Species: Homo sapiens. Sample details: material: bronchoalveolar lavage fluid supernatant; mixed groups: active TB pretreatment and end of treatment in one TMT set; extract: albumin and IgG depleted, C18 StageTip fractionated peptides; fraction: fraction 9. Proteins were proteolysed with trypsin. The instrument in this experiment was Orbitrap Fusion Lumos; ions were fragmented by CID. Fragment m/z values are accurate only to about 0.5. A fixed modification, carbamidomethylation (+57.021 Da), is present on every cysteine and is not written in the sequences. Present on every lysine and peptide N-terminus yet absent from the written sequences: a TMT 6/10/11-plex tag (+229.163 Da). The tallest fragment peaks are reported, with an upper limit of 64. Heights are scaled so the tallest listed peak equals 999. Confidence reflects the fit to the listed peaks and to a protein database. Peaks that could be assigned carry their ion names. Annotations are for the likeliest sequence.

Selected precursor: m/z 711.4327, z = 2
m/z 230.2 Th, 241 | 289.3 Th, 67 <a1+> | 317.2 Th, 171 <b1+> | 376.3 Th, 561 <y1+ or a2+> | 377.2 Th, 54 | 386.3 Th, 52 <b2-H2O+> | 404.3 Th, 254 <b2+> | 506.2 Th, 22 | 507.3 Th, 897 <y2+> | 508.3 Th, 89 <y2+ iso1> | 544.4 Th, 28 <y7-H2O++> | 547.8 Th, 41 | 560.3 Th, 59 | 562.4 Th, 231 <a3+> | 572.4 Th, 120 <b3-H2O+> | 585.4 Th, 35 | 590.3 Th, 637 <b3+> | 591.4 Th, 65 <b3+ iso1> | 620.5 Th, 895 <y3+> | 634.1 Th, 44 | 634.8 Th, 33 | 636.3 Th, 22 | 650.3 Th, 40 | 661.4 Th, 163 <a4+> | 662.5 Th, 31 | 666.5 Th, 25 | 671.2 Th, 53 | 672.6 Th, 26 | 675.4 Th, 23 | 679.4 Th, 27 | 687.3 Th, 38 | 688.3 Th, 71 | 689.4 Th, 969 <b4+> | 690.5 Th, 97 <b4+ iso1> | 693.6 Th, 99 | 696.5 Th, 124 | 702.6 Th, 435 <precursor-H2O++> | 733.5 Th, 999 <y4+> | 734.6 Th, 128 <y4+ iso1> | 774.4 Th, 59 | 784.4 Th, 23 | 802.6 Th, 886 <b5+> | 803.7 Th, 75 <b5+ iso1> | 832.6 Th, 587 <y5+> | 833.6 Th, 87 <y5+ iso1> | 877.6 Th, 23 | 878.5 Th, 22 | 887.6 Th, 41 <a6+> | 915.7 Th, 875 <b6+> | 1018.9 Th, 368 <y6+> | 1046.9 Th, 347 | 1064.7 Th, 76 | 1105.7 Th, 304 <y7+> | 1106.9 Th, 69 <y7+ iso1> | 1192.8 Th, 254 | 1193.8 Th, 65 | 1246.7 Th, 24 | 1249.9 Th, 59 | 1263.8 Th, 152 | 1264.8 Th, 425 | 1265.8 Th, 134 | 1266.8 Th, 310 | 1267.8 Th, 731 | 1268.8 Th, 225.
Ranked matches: {"SSWVLLMK": "firm"}
Modified residues: only the fixed ones
Calculated mass: 1420.8518 Da
Matched intensity: 72%
Bonds covered: 6 of 7
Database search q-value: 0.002
Source protein: Alpha-1-antitrypsin (SERPINA1, P01009)
Location: 260-267
Organism: Homo sapiens
Termini: one end was not made by the enzyme